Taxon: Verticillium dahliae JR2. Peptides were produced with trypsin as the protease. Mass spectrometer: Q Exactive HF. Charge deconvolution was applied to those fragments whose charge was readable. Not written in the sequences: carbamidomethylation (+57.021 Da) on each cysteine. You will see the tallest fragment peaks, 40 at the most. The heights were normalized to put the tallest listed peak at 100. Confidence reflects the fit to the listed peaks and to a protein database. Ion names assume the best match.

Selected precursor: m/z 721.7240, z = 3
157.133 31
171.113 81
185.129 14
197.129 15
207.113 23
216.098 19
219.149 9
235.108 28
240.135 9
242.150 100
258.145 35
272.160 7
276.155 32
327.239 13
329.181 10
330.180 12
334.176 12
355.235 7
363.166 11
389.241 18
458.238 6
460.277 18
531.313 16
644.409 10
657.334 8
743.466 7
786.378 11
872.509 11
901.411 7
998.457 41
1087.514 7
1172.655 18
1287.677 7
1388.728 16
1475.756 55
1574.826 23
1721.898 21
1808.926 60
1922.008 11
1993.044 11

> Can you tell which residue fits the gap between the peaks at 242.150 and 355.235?
The step is 113.085; leucine or isoleucine (L/I) has residue mass 113.084 and matches it.

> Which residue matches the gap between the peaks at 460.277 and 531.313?
Gap: 71.036 | Match: alanine (A) | Residue mass: 71.037

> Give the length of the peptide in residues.
It has 21 residues.

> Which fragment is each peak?
ion	m/z
int(LA-CO)	157.13
b2	171.11
int(LA)	185.13
int(SF-CO)	207.11
int(SF)	235.11
b3	242.15
y2-H2O	258.15
int(AIS)	272.16
y2	276.16
a4	327.24
int(SFV)	334.18
b4	355.24
y3	389.24
y4	460.28
y5	531.31
y7	743.47
y8	872.51
y11	1172.66
y12	1287.68
y13	1388.73
y14	1475.76
y15	1574.83
y16	1721.90
y17	1808.93
y18	1922.01
y19	1993.04

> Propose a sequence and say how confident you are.
GLAISFVSTDGDKEVLAAIEK
How sure: very strong

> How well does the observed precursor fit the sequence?
That is an error of +1.4 ppm, since the calculated m/z is 721.7230.

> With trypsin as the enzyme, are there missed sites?
Count: 1. Location: after K13.